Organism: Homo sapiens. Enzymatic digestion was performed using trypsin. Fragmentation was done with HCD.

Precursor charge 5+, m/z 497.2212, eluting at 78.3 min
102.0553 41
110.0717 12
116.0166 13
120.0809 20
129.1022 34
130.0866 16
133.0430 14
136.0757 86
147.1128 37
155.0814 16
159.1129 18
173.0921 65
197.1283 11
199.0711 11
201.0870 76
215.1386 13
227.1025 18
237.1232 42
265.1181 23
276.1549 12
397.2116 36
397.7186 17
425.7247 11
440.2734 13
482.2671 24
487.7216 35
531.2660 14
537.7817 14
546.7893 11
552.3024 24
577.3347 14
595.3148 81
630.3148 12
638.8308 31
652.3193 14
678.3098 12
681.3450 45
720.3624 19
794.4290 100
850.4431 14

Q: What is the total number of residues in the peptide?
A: 20 residues long.

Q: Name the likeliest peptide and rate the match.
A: TYSEC[+57.0215]EDGTYSPEISWHHRK
How sure: near certain

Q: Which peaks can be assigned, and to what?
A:
136.0757 immonium Y
595.3148 y9++
237.1232 a2
102.0553 immonium E
147.1128 y1
397.2116 y9+++
129.1022 y1-H2O
638.8308 y10++
482.2671 y7++
265.1181 b2
720.3624 y11++
227.1025 int. PE
130.0866 y1-NH3
133.0430 immonium C(cam)
850.4431 y6
577.3347 y4
537.7817 y8-H2O++
440.2734 y3
630.3148 y10-NH3++
110.0717 immonium H
546.7893 y8++
425.7247 y6++

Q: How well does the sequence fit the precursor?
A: Theory gives m/z 497.2204; the error is then +1.6 ppm.

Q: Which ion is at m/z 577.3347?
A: That's y4 at m/z 577.3347, in other words the last 4 residues (HHRK), charge 1+.

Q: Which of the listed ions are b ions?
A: b2.

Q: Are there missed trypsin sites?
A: The count is 1, after R19.